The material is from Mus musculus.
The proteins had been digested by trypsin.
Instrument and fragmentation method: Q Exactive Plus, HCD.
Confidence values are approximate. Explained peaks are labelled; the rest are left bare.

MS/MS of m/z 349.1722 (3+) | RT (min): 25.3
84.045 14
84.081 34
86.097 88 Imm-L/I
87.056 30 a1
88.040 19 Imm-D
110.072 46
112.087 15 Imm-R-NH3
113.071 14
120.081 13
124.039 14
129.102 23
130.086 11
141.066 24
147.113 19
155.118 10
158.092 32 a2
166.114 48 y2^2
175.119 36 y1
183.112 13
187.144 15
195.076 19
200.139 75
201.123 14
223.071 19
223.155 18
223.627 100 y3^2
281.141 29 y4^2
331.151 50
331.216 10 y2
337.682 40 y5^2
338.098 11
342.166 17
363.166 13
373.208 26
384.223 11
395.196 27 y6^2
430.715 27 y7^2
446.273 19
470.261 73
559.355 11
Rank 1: NAADLDDRR
How sure: 99%
Close rivals: none close
PTMs: none
Chemical formula: C40H68N16O17
Precursor error: -0.1 ppm
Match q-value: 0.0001
Protein: Calmin (Clmn, Q8C5W0)
Position in protein: 951-959
Taxon: Mus musculus
Observed mass: 1044.495 Da
Order not fixed by the main ion series: N1-A2